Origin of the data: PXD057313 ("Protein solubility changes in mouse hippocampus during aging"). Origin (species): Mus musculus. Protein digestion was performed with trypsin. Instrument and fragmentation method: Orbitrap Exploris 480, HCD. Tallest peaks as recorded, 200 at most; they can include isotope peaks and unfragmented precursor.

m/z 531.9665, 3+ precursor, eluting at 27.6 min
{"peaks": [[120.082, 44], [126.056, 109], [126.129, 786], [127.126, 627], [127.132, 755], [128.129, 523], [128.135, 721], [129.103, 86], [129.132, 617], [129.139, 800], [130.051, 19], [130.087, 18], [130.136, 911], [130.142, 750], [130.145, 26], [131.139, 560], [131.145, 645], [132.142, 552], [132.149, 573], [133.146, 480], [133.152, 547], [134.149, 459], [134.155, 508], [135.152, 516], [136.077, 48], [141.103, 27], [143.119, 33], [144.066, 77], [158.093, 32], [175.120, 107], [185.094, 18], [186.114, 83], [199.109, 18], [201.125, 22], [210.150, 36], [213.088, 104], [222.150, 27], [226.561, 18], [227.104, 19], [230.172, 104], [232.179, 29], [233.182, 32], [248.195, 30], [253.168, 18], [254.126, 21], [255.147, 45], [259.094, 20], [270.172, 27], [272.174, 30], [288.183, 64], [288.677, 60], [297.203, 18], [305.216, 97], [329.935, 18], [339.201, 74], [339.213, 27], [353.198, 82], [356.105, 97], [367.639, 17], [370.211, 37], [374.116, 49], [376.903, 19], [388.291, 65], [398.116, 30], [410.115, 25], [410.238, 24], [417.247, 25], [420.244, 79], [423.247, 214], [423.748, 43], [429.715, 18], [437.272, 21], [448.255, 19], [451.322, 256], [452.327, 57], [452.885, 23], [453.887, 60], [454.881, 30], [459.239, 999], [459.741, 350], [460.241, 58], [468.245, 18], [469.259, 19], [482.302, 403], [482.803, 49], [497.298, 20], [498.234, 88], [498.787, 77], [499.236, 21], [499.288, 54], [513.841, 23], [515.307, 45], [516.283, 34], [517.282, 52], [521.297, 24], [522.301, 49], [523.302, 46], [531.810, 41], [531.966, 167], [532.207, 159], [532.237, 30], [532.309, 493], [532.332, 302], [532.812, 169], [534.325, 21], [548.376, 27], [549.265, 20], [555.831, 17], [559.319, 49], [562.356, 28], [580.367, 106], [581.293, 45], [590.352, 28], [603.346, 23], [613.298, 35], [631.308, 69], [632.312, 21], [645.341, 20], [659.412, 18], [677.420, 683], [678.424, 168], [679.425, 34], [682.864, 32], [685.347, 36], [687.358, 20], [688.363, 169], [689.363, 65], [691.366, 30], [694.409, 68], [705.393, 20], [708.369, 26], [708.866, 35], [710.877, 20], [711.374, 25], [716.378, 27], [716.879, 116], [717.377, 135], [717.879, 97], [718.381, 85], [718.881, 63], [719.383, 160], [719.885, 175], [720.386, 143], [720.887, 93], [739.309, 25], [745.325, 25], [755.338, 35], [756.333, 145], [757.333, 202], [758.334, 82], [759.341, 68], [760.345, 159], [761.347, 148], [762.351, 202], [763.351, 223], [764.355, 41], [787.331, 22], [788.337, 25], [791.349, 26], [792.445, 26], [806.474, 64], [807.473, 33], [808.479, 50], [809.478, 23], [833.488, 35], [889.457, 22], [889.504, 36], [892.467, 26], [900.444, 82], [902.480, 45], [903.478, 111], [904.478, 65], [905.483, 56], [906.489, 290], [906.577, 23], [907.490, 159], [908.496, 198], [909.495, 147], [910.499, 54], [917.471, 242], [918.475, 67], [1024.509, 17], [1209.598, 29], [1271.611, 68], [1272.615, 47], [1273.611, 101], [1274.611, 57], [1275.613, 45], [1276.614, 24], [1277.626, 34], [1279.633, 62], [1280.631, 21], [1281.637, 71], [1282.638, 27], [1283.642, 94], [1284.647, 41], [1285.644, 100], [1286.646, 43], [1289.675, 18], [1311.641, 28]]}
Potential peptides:
1. [TMTpro]-DREPDPEK[TMTpro] (very high)
Modifications: a TMTpro tag on the N-terminus and a TMTpro tag on K8
Formula: C56[13C]14H114N14[15N]4O23
Matched intensity: 61%
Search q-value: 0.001
Measured neutral mass: 1592.878 Da
Order taken from the database: none
Peak annotations: 451.322 y1; 580.367 y2; 677.420 y3; 339.213 y3^2; 792.445 y4; 889.504 y5; 420.244 b1; 288.677 b2^2; 705.393 b3; 353.198 b3^2; 917.471 b5; 459.239 b5^2; 562.356 y2-H2O; 659.412 y3-H2O; 559.319 b2-NH3; 688.363 b3-NH3; 900.444 b5-NH3; 531.966 precursor^3; 498.234 int. REPD; 305.216 whole tag; 126.129 reporter; 127.126 reporter; 127.132 reporter; 128.129 reporter; 128.135 reporter; 129.132 reporter; 129.139 reporter; 130.136 reporter; 130.142 reporter; 130.145 reporter; 131.139 reporter; 131.145 reporter; 132.142 reporter; 132.149 reporter; 133.146 reporter; 133.152 reporter; 134.149 reporter; 134.155 reporter; 135.152 reporter; 452.327 y1 13C; 459.741 b5^2 13C; 460.241 b5^2 13C2; 499.236 int. REPD 13C; 678.424 y3 13C; 679.425 y3 13C2; 689.363 b3-NH3 13C; 918.475 b5 13C